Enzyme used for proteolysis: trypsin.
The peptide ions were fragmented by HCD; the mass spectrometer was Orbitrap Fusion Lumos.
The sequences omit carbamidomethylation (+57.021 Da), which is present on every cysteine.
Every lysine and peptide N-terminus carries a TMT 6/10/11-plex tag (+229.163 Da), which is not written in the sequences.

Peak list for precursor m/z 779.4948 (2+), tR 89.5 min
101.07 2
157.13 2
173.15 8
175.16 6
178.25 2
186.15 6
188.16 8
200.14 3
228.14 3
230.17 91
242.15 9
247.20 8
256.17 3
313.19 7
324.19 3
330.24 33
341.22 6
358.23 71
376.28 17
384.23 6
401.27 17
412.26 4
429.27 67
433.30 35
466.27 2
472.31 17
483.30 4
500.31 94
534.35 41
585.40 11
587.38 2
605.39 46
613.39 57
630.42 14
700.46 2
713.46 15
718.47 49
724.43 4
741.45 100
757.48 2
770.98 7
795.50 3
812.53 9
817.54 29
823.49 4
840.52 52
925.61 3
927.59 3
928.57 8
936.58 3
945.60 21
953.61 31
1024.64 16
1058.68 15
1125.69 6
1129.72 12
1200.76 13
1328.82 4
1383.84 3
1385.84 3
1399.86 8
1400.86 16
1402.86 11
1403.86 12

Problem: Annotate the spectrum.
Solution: 376.28 y1 | 433.30 y2 | 534.35 y3 | 605.39 y4 | 718.47 y5 | 817.54 y6 | 945.60 y7 | 1058.68 y8 | 1129.72 y9 | 1200.76 y10 | 358.23 b1 | 429.27 b2 | 500.31 b3 | 613.39 b4 | 741.45 b5 | 840.52 b6 | 953.61 b7 | 1024.64 b8 | 1125.69 b9 | 587.38 y4-18 | 700.46 y5-18 | 927.59 y7-18 | 928.57 y7-17 | 724.43 b5-17 | 823.49 b6-17 | 936.58 b7-17 | 330.24 a1 | 401.27 a2 | 472.31 a3 | 585.40 a4 | 713.46 a5 | 812.53 a6 | 925.61 a7 | 770.98 precursor-17^2+ | 200.14 internal QV-28 | 228.14 internal QV | 242.15 internal LQ | 256.17 internal AAL | 313.19 internal ALQ | 341.22 internal LQV | 384.23 internal AALQ | 412.26 internal ALQV | 101.07 Imm-Q | 230.17 cleaved tag

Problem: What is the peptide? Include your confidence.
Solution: QAALQVLATGK [99%]

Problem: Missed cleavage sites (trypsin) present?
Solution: Missed sites: 0.

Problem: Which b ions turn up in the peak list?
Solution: b1, b2, b3, b4, b5, b6, b7, b8 and b9.

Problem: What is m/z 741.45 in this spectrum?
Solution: The peak at m/z 741.45 is the ion b5, which here means the first 5 residues (QAALQ), charge 1+.

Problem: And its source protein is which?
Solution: Xanthine dehydrogenase (Dhaf_3138, B8G0A0), residues 62 to 72.